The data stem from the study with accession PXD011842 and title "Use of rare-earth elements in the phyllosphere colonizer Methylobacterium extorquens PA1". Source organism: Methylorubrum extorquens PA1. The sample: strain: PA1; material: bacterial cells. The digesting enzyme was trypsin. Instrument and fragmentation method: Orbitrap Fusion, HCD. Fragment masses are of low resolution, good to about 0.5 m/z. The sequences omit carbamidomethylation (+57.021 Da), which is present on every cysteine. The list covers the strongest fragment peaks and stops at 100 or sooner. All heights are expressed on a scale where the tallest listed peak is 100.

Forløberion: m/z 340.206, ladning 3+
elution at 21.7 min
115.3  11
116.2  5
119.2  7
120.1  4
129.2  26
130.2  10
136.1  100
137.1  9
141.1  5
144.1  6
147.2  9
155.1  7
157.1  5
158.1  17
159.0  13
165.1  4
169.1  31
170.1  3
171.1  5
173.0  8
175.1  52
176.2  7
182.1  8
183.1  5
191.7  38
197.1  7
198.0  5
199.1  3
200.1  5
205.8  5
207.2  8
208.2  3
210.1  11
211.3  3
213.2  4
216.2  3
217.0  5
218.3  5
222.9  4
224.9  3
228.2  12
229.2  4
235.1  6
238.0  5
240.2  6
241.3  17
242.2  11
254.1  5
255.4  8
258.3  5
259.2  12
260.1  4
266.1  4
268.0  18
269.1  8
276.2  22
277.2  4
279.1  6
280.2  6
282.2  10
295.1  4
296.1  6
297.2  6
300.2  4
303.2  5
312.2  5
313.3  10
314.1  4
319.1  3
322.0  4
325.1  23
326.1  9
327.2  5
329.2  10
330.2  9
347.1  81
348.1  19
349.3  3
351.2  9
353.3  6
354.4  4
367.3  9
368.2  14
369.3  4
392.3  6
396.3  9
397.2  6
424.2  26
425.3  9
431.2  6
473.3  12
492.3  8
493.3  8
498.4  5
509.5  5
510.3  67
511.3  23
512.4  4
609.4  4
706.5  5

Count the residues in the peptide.
9 residues long.

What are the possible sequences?
IKAPVYATR (confident, 99%)

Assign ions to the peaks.
| m/z | ion |
|---|---|
| 175.1 | y1 |
| 276.2 | y2 |
| 347.1 | y3 |
| 510.3 | y4 |
| 706.5 | y6 |
| 313.3 | b3 |
| 158.1 | y1-NH3 |
| 259.2 | y2-NH3 |
| 329.2 | y3-H2O |
| 255.4 | b5²⁺ or y4²⁺ |
| 136.1 | imm. Y |
| 511.3 | y4 M+1 |

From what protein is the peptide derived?
MBL fold metallo-hydrolase (BK022_09665, A0A1S1PA35), residues 94 to 102; it is shared, with other genes numbering 1.

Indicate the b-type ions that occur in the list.
b3.

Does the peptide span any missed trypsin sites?
No cut occurred after K2, so the count is 1.